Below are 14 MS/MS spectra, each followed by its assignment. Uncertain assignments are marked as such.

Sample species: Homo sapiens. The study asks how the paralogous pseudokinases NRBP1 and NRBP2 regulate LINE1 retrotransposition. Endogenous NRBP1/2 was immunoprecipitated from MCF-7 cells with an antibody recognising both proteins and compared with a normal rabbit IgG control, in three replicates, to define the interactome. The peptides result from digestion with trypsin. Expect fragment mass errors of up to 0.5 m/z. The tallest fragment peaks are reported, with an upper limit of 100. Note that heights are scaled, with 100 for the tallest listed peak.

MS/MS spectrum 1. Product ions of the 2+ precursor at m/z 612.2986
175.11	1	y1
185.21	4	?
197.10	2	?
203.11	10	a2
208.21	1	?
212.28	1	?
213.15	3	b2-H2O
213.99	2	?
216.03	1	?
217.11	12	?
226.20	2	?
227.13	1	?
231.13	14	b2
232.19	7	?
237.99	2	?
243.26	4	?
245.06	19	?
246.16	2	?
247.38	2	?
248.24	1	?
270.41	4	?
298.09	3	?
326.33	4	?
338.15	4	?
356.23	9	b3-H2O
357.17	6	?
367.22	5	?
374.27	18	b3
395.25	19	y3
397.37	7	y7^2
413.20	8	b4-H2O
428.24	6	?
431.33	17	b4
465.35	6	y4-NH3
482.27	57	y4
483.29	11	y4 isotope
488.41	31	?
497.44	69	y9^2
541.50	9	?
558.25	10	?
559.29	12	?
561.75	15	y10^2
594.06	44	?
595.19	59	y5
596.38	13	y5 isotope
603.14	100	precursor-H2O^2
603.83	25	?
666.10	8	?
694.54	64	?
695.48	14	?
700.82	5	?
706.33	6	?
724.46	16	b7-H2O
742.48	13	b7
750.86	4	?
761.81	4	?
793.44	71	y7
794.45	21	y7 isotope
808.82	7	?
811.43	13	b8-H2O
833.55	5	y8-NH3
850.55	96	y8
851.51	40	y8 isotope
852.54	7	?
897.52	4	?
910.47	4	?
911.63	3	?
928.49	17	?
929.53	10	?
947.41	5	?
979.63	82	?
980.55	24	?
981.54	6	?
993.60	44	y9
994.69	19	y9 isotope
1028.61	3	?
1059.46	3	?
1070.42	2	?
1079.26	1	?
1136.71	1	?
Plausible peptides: {"TEE(me)GPTLSYGR": "moderate", "TE(me)EGPTLSYGR": "very low"}
Measured neutral mass: 1222.583 Da

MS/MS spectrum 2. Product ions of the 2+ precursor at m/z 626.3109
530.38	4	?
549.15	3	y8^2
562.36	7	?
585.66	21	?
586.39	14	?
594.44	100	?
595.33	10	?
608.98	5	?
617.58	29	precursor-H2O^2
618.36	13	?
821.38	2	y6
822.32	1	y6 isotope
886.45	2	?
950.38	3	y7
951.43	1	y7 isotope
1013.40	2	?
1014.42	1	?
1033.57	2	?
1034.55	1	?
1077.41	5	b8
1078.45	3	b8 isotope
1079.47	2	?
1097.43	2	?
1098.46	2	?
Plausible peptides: {"(+26)-KFEQM(ox)KQDR": "low"}
Measured neutral mass: 1250.607 Da

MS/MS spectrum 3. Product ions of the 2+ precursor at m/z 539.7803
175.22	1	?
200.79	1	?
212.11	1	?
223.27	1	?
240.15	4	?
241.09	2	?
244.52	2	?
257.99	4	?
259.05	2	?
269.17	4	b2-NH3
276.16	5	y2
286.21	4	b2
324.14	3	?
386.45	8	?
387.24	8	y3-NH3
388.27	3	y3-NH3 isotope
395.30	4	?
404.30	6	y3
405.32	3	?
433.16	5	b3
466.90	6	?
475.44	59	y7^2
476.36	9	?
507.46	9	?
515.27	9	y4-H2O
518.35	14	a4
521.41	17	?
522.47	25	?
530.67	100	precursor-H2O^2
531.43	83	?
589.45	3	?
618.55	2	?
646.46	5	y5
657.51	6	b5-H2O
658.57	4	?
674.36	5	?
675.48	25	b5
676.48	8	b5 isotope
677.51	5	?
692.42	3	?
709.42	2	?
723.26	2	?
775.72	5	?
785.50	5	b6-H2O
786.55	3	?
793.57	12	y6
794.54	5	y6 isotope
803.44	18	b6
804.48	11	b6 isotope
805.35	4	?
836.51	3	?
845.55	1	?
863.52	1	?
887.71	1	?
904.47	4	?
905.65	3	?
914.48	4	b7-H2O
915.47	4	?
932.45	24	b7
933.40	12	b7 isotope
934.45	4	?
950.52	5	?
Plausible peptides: {"ERFIEQEK": "high"}
Theoretical neutral mass: 1077.5455 Da; Measured neutral mass: 1077.546 Da

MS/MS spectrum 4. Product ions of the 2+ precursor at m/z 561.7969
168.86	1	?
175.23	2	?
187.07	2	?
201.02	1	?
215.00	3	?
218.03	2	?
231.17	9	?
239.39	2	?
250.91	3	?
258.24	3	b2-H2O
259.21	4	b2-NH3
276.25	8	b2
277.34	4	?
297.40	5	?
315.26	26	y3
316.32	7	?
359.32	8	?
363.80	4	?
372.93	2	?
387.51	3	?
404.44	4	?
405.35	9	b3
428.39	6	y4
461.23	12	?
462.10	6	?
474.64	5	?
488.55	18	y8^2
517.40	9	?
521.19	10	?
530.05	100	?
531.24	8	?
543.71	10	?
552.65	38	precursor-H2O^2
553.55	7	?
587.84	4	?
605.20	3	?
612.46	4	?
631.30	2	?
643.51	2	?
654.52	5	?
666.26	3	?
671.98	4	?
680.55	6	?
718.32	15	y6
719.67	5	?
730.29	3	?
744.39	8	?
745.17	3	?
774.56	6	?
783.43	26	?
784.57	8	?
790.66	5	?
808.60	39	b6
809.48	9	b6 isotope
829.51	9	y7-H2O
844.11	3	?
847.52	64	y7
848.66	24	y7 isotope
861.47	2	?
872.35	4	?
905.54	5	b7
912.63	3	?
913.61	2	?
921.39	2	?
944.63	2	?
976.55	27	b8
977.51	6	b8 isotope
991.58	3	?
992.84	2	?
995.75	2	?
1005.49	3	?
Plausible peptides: {"FKEM(ox)E(me)LPAK": "high"}
Theoretical neutral mass: 1121.5791 Da; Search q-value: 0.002; Measured neutral mass: 1121.579 Da

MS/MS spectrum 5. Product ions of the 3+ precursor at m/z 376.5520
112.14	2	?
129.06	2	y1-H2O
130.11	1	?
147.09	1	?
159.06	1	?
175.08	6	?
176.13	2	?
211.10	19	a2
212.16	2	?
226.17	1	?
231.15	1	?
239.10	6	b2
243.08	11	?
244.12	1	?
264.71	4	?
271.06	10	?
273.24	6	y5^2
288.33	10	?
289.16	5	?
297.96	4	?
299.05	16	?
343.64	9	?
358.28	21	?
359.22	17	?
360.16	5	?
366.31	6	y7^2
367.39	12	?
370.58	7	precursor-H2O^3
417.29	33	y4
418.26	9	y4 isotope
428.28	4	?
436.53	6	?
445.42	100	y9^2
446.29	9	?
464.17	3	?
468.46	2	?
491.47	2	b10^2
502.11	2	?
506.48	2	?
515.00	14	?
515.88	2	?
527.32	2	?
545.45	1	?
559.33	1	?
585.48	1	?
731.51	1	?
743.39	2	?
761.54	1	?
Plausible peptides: {"(+26)-VLSAADKGNVK": "moderate"}
Measured neutral mass: 1126.634 Da

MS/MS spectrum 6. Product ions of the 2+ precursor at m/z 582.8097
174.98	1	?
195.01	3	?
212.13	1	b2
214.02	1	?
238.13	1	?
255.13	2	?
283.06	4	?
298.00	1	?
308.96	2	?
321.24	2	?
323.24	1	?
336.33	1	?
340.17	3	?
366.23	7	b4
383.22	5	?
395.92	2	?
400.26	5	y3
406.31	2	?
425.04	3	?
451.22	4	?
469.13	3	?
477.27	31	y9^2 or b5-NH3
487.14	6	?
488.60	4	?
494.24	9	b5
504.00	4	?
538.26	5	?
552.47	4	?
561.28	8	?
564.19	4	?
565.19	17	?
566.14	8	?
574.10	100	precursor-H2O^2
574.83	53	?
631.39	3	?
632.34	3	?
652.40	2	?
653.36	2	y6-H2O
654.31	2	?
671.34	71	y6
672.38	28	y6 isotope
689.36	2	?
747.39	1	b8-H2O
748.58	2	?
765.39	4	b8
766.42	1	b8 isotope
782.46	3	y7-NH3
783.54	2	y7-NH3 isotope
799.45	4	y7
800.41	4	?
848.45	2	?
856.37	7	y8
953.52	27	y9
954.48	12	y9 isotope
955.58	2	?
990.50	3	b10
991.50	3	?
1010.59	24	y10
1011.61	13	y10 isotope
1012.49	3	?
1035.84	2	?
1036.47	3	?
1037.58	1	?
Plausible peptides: {"(+26)-KGPGQPSSPQR": "high"}
Theoretical neutral mass: 1163.6047 Da; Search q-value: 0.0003; Measured neutral mass: 1163.605 Da

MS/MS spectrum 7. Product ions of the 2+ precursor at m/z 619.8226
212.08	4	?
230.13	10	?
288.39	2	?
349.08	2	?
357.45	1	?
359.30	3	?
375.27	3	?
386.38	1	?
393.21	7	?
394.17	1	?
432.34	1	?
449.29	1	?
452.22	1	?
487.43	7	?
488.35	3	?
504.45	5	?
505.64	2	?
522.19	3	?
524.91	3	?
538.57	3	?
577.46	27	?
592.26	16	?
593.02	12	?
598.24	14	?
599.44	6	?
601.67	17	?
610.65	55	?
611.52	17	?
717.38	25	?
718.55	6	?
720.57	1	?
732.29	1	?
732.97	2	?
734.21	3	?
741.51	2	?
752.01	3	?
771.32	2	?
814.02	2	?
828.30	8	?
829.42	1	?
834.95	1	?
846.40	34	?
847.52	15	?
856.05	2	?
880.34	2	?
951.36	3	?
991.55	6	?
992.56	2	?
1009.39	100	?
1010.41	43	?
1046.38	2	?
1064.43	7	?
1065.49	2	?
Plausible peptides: none found
Measured neutral mass: 1237.631 Da

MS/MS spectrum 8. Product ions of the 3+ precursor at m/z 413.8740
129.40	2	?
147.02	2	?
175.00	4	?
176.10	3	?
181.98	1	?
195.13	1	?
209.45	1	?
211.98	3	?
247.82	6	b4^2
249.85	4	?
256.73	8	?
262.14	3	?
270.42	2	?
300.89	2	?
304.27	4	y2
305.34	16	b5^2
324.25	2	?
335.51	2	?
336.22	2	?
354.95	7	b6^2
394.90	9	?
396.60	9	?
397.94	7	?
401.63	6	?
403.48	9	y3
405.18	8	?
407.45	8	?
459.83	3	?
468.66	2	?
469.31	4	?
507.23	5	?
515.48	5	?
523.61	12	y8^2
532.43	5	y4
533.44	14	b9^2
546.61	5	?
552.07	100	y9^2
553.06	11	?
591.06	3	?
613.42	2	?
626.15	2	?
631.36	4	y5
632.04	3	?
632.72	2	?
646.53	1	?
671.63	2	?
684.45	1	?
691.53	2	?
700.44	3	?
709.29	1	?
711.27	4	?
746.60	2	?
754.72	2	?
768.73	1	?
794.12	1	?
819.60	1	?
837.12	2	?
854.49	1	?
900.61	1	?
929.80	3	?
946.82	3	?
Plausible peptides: {"HGE(me)RDVEVER": "moderate", "HGER(me)DVEVER": "very low", "HGERD(me)VEVER": "very low"}
Measured neutral mass: 1238.600 Da

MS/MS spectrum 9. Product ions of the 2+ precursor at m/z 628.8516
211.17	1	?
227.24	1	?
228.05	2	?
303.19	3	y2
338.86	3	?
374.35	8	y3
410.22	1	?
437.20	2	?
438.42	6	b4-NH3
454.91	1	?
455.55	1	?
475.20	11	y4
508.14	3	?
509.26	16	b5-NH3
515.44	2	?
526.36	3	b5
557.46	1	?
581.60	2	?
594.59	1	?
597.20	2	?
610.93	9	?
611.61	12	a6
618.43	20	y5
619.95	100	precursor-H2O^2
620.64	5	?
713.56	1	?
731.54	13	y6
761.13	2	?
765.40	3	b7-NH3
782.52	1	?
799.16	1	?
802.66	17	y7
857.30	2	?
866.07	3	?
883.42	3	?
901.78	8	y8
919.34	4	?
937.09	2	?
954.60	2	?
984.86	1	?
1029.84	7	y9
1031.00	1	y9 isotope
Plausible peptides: {"QVQVALE(me)TAQR": "high"}
Theoretical neutral mass: 1255.6884 Da; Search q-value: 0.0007; Measured neutral mass: 1255.689 Da

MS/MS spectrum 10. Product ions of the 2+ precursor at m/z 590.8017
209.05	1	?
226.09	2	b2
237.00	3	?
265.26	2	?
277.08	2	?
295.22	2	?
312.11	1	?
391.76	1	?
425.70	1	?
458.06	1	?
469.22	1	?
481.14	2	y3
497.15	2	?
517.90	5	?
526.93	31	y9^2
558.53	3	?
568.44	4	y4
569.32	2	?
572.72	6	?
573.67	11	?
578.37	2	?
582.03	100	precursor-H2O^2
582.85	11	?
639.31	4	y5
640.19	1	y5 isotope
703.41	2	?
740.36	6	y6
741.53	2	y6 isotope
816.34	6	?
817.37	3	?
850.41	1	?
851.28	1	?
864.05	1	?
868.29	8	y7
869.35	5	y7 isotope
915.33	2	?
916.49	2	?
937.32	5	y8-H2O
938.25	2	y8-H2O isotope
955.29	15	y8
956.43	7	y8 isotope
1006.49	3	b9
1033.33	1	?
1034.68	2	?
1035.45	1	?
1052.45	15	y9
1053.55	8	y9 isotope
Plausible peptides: {"KPSQTASYE(me)R": "high"}
Theoretical neutral mass: 1179.5884 Da; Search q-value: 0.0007; Measured neutral mass: 1179.589 Da

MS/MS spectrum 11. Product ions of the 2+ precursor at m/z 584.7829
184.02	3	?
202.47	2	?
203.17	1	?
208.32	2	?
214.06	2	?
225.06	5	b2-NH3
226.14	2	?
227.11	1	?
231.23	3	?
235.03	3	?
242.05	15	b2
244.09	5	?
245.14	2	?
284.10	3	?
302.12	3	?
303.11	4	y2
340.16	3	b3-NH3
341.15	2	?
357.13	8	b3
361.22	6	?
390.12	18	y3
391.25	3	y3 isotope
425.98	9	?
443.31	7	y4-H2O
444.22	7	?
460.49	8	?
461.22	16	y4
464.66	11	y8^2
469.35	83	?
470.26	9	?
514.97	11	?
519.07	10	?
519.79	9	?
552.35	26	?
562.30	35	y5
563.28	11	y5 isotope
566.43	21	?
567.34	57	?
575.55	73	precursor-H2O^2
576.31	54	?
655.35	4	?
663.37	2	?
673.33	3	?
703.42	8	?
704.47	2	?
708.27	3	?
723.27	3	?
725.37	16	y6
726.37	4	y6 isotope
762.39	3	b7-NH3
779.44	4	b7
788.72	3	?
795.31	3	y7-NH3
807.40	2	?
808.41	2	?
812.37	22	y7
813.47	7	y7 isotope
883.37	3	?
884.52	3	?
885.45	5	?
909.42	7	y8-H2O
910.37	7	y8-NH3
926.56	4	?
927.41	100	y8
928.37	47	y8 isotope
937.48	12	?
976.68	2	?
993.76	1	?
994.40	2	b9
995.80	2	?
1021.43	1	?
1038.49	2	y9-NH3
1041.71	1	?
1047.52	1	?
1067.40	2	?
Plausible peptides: {"LQN(deam)SYTASQR": "very high"}
Theoretical neutral mass: 1167.5520 Da; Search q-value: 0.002; Measured neutral mass: 1167.551 Da

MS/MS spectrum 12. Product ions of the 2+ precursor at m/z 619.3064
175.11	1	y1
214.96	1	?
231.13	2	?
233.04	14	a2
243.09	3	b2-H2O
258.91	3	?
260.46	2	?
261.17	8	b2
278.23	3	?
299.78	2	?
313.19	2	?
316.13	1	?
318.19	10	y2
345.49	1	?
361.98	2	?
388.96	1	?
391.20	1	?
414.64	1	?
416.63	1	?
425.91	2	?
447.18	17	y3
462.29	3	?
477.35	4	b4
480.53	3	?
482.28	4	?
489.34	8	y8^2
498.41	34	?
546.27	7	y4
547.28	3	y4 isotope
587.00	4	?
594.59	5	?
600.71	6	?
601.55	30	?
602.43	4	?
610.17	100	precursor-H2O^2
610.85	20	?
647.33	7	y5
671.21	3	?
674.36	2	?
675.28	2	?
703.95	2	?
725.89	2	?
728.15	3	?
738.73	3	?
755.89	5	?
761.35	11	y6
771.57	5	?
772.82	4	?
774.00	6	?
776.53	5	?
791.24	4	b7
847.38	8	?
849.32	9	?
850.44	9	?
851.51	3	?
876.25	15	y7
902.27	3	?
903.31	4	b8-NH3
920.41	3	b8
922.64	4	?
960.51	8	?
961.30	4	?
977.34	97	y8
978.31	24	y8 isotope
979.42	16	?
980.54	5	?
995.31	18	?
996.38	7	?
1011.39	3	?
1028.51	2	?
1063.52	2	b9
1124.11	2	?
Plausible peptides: {"FITDNTVEE(me)R": "high"}
Theoretical neutral mass: 1236.5986 Da; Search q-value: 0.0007; Measured neutral mass: 1236.598 Da

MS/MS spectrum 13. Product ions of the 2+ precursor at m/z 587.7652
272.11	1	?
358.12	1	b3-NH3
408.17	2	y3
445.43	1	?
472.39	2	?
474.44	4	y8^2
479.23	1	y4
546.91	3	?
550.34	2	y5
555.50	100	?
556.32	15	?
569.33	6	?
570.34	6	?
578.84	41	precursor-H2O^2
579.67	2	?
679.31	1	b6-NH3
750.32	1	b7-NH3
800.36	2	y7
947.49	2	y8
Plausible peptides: {"QVFSM(diox)AAM(ox)NK": "moderate"}
Measured neutral mass: 1173.516 Da

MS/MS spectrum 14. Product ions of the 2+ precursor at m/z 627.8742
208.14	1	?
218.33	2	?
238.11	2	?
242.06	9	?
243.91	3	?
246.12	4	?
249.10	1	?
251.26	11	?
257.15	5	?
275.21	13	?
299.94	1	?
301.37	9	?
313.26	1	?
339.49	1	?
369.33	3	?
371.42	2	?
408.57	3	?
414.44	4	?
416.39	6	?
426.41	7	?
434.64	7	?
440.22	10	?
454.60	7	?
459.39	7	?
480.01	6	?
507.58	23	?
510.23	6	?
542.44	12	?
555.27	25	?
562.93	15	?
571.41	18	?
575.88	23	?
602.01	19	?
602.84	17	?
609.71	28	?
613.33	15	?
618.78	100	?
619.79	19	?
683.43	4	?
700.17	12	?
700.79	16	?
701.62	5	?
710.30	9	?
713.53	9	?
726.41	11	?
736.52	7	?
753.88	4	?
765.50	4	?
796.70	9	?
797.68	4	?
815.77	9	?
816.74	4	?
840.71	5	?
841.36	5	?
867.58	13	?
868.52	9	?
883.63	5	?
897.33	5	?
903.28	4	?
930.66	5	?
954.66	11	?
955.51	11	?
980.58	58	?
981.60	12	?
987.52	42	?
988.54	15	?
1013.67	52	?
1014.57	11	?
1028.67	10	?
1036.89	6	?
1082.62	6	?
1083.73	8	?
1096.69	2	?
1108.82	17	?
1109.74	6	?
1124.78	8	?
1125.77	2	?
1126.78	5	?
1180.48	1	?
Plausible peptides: unknown
Measured neutral mass: 1253.734 Da